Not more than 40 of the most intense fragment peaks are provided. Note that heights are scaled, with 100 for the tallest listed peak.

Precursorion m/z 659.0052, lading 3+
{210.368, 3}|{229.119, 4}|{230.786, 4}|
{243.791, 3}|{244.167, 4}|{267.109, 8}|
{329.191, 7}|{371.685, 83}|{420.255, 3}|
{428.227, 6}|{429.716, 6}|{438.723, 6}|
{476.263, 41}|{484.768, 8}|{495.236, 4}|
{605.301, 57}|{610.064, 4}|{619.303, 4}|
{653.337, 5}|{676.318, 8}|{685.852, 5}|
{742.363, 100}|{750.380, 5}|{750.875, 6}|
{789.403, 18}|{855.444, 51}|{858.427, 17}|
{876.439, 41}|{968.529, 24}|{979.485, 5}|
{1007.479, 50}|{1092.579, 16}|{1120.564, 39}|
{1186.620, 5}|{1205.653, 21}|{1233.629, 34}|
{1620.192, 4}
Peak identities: 329.191 [y3 +GPR], 476.263 [y4 +F], 605.301 [y5 +E], 742.363 [y6 +H], 371.685 [y6^2], 855.444 [y7 +I], 428.227 [y7^2], 968.529 [y8 +L], 484.768 [y8^2], 1186.620 [y10 +SM], 619.303 [b4], 676.318 [b5 +G], 789.403 [b6 +L], 876.439 [b7 +S], 438.723 [b7^2], 1007.479 [b8 +M], 1120.564 [b9 +L], 1233.629 [b10 +I], 685.852 [b11^2 +H], 750.380 [b12^2 +E], 858.427 [b7-H2O], 429.716 [b7-H2O^2], 495.236 [b8-H2O^2], 979.485 [a8], 1205.653 [a10], 653.337 [p-NH3^3], 267.109 [int(HE)], 750.875 [b12^2 isotope]
Proposed peptide: RFWEGLSMLIHEFGPR (confidence 99%)
PTMs: none; Formula: C92H135N25O22S; Theoretical neutral mass: 1973.9934 Da; Share of listed intensity explained: 94%; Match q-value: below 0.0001; Taxon: Paracoccus denitrificans; Order not fixed by the main ion series: R1-E4, G14-R16

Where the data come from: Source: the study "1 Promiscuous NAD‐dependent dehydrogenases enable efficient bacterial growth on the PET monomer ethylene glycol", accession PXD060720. The sample was taken from Paracoccus denitrificans SD1. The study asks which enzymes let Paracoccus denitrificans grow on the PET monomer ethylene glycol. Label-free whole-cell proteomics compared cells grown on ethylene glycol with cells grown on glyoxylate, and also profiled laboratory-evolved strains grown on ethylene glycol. Sample details: material: cells. The proteins were cleaved with trypsin. The spectra come from Orbitrap Exploris 480, and fragmentation was by HCD.